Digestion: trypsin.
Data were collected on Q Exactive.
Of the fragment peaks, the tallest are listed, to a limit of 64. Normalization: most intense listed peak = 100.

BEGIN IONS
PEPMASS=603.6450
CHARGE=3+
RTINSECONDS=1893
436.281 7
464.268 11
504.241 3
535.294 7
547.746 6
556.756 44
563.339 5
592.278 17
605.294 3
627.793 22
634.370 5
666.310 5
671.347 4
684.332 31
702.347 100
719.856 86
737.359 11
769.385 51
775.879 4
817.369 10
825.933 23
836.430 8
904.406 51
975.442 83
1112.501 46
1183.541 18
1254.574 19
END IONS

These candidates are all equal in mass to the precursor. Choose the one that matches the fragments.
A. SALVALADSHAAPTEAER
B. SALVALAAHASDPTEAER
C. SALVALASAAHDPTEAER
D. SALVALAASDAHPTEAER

Result: B, SALVALAAHASDPTEAER. How many b and y ions match? 11 for A, 16 for B, 12 for C and 13 for D.

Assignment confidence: 99%
Ion assignments:
702.347  y(6)
719.856  y(14)^2
975.442  y(9)
904.406  y(8)
769.385  y(15)^2
1112.501  y(10)
556.756  y(10)^2
684.332  y(13)^2
825.933  y(16)^2
627.793  y(12)^2
1254.574  y(12)
1183.541  y(11)
592.278  y(11)^2
817.369  y(7)
547.746  y(10)-H2O^2
605.294  y(5)
504.241  y(4)